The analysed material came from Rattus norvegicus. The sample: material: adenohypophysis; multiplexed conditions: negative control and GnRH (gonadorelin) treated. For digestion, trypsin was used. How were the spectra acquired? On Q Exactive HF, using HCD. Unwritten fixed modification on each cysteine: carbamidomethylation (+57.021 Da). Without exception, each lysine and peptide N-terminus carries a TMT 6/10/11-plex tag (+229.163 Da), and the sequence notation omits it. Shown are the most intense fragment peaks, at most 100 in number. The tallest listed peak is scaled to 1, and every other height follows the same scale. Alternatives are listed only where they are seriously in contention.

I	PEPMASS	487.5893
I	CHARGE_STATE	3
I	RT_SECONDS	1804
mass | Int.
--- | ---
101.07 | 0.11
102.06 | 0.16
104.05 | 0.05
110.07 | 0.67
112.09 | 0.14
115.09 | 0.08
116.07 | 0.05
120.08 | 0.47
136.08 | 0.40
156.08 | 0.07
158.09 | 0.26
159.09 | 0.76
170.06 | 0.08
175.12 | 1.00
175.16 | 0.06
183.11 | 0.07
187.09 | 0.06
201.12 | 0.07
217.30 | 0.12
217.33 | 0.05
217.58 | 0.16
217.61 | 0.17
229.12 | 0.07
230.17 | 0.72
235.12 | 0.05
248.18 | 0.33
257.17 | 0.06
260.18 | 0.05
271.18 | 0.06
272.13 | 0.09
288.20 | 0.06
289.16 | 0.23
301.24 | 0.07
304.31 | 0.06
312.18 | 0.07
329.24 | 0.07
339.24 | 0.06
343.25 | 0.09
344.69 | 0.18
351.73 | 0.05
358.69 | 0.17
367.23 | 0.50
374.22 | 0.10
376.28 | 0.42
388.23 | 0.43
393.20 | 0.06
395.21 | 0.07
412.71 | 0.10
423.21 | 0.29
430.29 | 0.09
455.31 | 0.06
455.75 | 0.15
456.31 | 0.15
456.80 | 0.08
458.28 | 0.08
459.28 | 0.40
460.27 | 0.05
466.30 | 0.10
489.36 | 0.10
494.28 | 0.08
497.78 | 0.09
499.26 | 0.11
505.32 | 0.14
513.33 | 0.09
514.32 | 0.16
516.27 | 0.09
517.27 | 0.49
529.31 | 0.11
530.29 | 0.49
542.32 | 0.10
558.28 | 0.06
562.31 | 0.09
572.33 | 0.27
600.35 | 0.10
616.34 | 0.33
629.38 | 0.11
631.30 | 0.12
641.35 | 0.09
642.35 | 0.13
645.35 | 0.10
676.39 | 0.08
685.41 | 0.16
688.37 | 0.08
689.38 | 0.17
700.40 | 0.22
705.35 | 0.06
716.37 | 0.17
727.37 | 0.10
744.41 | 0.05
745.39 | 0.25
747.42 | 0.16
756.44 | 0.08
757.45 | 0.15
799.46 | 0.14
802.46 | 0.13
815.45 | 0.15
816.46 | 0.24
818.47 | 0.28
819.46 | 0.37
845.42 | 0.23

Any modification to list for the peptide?
No, none to report.

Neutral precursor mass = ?
By the relation M = (m/z − 1.00728) × 3, M is 1459.746 Da.

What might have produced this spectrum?
HYWEVEVGGR (99%)

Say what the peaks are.
ion	m/z
imm. E	102.06
imm. H	110.07
imm. R-NH3	112.09
imm. Y	136.08
y1-NH3	158.09
imm. W	159.09
y1	175.12
EV-CO internal	201.12
EV internal	229.12
tag ion	230.17
y3-NH3	272.13
y3	289.16
a1	339.24
b3 2+	358.69
b1	367.23
y4	388.23
b4 2+	423.21
y5-H2O	499.26
y5	517.27
b2	530.29
y6	616.34
a3	688.37
b3	716.37
y7-H2O	727.37
y7	745.39
b4	845.42

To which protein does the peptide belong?
Tripartite motif-containing 41 (Trim41, F1LMK2), residues 484 to 493; number of other genes with the same peptide: 1.

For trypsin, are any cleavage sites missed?
None.